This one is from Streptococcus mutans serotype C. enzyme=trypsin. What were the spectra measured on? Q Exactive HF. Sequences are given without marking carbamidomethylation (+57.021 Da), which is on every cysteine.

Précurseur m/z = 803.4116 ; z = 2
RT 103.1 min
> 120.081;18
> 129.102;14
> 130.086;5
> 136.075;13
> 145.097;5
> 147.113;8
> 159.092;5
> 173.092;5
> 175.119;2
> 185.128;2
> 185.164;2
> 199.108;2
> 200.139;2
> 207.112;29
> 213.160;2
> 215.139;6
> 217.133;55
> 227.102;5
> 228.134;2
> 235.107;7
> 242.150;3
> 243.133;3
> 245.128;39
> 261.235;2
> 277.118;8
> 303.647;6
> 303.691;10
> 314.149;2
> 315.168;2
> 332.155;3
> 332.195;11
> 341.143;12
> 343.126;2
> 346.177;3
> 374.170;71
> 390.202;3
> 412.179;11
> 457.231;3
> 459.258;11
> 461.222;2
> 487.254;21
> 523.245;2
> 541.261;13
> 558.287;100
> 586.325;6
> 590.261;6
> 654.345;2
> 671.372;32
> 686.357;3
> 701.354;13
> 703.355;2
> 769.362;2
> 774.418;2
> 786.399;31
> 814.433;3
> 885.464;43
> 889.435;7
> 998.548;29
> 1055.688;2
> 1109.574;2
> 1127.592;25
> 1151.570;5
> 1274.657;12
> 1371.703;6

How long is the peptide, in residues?
Number of residues: 14.

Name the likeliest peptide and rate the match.
SFPFEIVDIPENAK
P(correct): 99%
Other candidates: nothing close

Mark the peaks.
147.113 = y1 | 332.195 = y3 | 558.287 = y5 | 671.372 = y6 | 786.399 = y7 | 885.464 = y8 | 998.548 = y9 | 1127.592 = y10 | 1274.657 = y11 | 1371.703 = y12 | 686.357 = y12^2 | 235.107 = b2 | 332.155 = b3 | 129.102 = y1-18 | 130.086 = y1-17 | 200.139 = y2-18 | 315.168 = y3-17 | 541.261 = y5-17 | 654.345 = y6-17 | 769.362 = y7-17 | 1109.574 = y10-18 | 314.149 = b3-18 | 461.222 = b4-18 | 590.261 = b5-18 | 207.112 = a2 | 185.164 = internal IV-28 | 199.108 = internal PE-28 | 213.160 = internal IV | 215.139 = internal EI-28 | 217.133 = internal FP-28 | 227.102 = internal PE | 243.133 = internal EI | 245.128 = internal FP | 277.118 = internal FE | 341.143 = internal PEN | 374.170 = internal PFE | 390.202 = internal FEI | 412.179 = internal PENA | 457.231 = internal EIVD | 487.254 = internal PFEI | 586.325 = internal PFEIV | 701.354 = internal PFEIVD | 120.081 = immonium F

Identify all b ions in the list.
b2 and b3.

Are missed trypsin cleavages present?
No.

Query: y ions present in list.
y1, y3, y5, y6, y7, y8, y9, y10, y11 and y12.